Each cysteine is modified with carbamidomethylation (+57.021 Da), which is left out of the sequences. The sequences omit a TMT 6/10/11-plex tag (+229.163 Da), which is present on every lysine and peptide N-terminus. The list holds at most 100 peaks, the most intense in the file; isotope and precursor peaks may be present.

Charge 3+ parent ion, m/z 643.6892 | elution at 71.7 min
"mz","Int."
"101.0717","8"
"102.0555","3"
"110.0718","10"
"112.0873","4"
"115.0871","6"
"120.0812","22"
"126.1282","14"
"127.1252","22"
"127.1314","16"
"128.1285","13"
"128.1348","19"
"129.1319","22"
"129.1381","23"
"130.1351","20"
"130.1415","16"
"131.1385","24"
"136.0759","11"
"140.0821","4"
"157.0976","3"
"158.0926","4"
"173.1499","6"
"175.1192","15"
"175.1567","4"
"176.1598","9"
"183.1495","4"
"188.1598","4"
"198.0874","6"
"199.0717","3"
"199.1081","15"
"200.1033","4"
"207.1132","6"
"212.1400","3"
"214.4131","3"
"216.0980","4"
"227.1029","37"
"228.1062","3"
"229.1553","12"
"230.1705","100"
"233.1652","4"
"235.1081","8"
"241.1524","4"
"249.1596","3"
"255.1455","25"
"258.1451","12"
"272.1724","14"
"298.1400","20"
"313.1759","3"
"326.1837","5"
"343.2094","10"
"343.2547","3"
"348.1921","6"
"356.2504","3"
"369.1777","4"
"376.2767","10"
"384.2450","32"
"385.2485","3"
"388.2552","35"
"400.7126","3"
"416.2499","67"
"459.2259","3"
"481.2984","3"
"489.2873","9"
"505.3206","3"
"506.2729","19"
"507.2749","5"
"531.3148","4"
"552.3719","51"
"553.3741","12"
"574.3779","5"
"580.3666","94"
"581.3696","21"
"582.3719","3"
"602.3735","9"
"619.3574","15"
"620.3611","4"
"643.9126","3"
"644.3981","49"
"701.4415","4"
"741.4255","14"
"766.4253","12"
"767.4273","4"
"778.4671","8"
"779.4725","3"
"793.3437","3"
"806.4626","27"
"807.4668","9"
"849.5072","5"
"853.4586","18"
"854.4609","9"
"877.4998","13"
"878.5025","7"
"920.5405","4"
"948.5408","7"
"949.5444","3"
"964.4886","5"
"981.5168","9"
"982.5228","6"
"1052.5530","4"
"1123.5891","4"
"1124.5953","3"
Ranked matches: {"PGPVPEAAQSFLYAPR": "99%"}
Chemical formula: C87[13C]4H138N21[15N]O24 | Calculated monoisotopic mass: 1928.0359 Da | Error: +5.1 ppm | Matched intensity: 68% | Protein match: Myosin-14 (Myh14, Q6URW6) | Position in protein: 17-32 | Organism: Mus musculus | Precursor neutral mass: 1928.046 Da
Assigned peaks: 101.0717 imm(Q) | 102.0555 imm(E) | 112.0873 imm(R-NH3) | 120.0812 imm(F) | 126.1282 reporter | 127.1252 reporter | 127.1314 reporter | 128.1285 reporter | 128.1348 reporter | 129.1319 reporter | 129.1381 reporter | 130.1351 reporter | 130.1415 reporter | 131.1385 reporter | 136.0759 imm(Y) | 158.0926 y1-NH3 | 175.1192 y1 | 230.1705 tag ion | 255.1455 y2-NH3 | 272.1724 y2 | 298.1400 internal-PEA | 326.1837 y3-NH3 | 343.2094 y3 | 348.1921 internal-SFL | 356.2504 a2 | 369.1777 internal-PEAA | 384.2450 b2 | 385.2485 b2 M+1 | 481.2984 b3 | 506.2729 y4 | 507.2749 y4 M+1 | 552.3719 a4 | 553.3741 a4 M+1 | 580.3666 b4 | 581.3696 b4 M+1 | 582.3719 b4 M+2 | 619.3574 y5 | 620.3611 y5 M+1 | 766.4253 y6 | 767.4273 y6 M+1 | 778.4671 a6 | 779.4725 a6 M+1 | 806.4626 b6 | 807.4668 b6 M+1 | 849.5072 a7 | 853.4586 y7 | 854.4609 y7 M+1 | 877.4998 b7 | 878.5025 b7 M+1 | 920.5405 a8 | 948.5408 b8 | 949.5444 b8 M+1 | 964.4886 y8-NH3 | 981.5168 y8 | 982.5228 y8 M+1 | 1052.5530 y9 | 1123.5891 y10 | 1124.5953 y10 M+1

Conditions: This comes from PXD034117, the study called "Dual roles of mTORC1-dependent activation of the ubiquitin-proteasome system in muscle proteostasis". The sample was taken from Mus musculus. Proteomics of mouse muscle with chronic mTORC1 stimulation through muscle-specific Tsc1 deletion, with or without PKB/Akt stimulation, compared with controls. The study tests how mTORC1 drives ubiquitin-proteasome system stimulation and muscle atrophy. Experimental condition: material: skeletal muscle. The digest was prepared with trypsin. MS instrument: Q Exactive HF.